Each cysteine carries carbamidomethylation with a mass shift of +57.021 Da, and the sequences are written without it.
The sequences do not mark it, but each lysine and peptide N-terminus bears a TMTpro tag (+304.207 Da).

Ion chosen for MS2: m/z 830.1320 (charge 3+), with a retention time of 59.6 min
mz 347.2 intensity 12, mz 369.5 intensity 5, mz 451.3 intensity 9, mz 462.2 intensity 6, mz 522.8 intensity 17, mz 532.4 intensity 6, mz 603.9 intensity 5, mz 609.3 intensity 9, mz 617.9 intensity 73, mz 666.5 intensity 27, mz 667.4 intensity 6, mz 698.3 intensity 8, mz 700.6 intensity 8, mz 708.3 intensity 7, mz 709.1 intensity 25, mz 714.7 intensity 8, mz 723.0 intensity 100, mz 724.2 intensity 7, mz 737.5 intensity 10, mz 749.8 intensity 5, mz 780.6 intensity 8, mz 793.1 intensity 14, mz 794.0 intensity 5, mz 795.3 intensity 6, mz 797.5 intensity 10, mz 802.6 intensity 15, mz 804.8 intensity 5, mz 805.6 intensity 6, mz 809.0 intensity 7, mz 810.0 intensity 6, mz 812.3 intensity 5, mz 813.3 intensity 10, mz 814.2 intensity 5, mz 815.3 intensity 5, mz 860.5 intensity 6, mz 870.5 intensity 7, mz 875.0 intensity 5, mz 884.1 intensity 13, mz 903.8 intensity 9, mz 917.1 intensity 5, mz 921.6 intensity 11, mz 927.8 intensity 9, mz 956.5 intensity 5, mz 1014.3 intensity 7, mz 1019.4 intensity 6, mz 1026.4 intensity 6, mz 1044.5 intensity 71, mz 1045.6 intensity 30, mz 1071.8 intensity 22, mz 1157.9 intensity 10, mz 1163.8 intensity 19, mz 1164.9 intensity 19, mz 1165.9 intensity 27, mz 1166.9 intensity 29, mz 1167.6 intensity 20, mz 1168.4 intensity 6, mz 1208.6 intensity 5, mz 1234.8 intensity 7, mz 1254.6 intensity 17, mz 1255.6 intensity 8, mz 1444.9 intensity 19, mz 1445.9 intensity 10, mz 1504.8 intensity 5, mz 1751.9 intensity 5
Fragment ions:
347.2  y(3) +GDR
462.2  y(4) +N(+0.98)
609.3  y(5) +F
1044.5  y(9)
522.8  y(9)++
1254.6  y(11) +PL
1751.9  y(16)
737.5  b(1) +K
369.5  b(1)++
532.4  b(4)++ +PTQ
1234.8  b(6) +GN
617.9  b(6)++
666.5  b(7)++ +P
1444.9  b(8) +L
723.0  b(8)++
884.1  b(11)++ +PPQ
1014.3  b(13)++ +IF
1071.8  b(14)++ +N(+0.98)
1157.9  b(16)++ +GD
1026.4  y(9)-H2O
875.0  b(11)-H2O++
1045.6  y(9) iso1
1255.6  y(11) iso1
1445.9  b(8) iso1
Possible peptides:
  KPTQGNPLPPQIFN(+0.98)GDR (secure)
Modifications: deamidation on N14
Chemical formula: C99[13C]14H180N26[15N]4O32
Theoretical neutral mass: 2487.3731 Da
Error: +0.4 ppm
Bonds covered: 10 of 16
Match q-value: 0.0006
From protein: SH3 domain-binding glutamic acid-rich-like protein 2 (SH3BGRL2, Q9UJC5)
Location: 58-74
Protein's organism: Homo sapiens
Precursor neutral mass: 2487.374 Da
Order not shown by the fragments: P2-Q4, G5-N6, P9-Q11, G15-D16

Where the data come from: Origin (species): Homo sapiens. The sample: material: retina (macular punch inferior to fovea); mixed in multiplex: post-mortem interval 12 h and 18 h, 7 donors; fraction: high pH fraction 28% acetonitrile. The digest was prepared with trypsin. Instrument: Orbitrap Eclipse, CID. Fragments were measured at unit resolution, so match them within 0.5 m/z.